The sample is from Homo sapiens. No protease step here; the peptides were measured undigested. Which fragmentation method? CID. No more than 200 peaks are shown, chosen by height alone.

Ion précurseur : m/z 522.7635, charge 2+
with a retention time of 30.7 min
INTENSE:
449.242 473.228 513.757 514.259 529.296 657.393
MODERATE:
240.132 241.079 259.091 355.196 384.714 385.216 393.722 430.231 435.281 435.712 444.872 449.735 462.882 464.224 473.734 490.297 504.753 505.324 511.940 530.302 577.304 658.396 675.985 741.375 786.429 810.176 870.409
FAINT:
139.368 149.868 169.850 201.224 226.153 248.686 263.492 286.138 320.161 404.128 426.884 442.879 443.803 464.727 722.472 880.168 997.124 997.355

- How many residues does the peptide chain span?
  9 amino acid residues.

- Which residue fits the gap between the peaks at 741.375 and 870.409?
  That is a gap of 129.034, so it matches glutamate (E) (residue mass 129.043).

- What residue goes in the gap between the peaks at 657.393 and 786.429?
  Measured gap 129.036 versus residue mass 129.043: a match to glutamate (E).

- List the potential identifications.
  (+42.01)-SEEKPKEGV
Estimated probability: 0.99

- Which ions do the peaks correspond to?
  y5 529.30 | parent-H2O++ 513.76 | y8-H2O++ 449.24 | y6 657.39 | parent-H2O++ 13C 514.26 | y7++ 393.72 | y7-H2O++ 384.71 | b2-H2O 241.08 | y7 786.43 | y7-H2O++ 13C 385.22 | EKP internal 355.20 | b2 259.09 | y8-NH3++ 449.74 | b7++ 435.71 | b6 741.38 | b8++ 464.22 | y5 13C 530.30 | y6 13C 658.40 | b7 870.41 | b8++ 13C 464.73 | KP internal 226.15 | y3-H2O 286.14